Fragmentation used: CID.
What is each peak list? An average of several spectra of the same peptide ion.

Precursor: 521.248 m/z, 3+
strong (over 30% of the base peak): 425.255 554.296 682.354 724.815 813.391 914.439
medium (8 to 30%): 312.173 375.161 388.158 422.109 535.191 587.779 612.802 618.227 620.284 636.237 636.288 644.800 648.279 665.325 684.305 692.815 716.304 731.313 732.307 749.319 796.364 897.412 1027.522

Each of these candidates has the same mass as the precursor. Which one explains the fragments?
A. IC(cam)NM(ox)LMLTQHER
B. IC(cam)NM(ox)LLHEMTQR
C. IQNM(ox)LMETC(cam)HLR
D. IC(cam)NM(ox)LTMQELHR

D, which is IC(cam)NM(ox)LTMQELHR. The b and y ion matches total 8 for A, 8 for B, 2 for C and 14 for D.

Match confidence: secure
Labelled peaks: y2 (312.17) | y3 (425.26) | y4 (554.30) | y5 (682.35) | y6 (813.39) | y7 (914.44) | y8 (1027.52) | y9^2+ (587.78) | y10^2+ (644.80) | y11^2+ (724.82) | b3 (388.16) | b4 (535.19) | b5 (648.28) | b6 (749.32) | y5-NH3 (665.33) | y6-NH3 (796.36) | y7-NH3 (897.41) | y10-CH4SO^2+ (612.80) | y10-NH3^2+ (636.29) | y11-CH4SO^2+ (692.82) | y11-NH3^2+ (716.30) | b6-H2O (731.31) | a5 (620.28) | int(NM(ox)L) (375.16) | int(C(cam)NM(ox)) (422.11) | b6-H2O 13C (732.31)